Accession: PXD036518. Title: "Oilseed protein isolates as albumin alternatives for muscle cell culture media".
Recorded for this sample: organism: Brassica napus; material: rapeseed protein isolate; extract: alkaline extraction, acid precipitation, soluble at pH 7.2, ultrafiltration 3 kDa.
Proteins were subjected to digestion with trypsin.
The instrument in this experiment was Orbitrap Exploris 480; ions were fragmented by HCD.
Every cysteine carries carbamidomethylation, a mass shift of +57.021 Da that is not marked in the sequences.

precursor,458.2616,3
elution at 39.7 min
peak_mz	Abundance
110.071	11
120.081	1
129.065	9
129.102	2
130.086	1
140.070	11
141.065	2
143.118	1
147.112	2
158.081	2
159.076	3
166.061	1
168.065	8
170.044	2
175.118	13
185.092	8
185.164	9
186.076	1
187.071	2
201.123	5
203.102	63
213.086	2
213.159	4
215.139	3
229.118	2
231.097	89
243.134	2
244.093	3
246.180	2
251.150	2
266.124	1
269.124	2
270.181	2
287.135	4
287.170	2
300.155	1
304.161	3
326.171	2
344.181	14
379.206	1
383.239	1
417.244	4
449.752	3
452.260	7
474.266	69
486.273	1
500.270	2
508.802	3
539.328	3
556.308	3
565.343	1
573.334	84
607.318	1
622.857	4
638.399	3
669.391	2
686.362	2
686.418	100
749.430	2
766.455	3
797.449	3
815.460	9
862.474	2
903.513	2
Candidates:
* GADILHQVGVHVK - very likely, 90%
Modified residues: none; Share of listed intensity explained: 10%; Backbone bonds with an ion: 10 of 12; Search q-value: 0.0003; Precursor neutral mass: 1371.763 Da; Peptide ends: one end was not made by the enzyme; Order not shown by the fragments: G1-A2, G9-V10
Annotated peaks:
ion	m/z
imm. H	110.071
b2	129.065
y1-H2O	129.102
y1-NH3	130.086
y1	147.112
b3	244.093
y2	246.180
b6(2+)	304.161
y3	383.239
y8(2+)	452.260
y9(2+)	508.802
y5	539.328
y10(2+)	565.343
b6	607.318
y11(2+)	622.857
y6	638.399
y7-NH3	749.430
y7	766.455
y8	903.513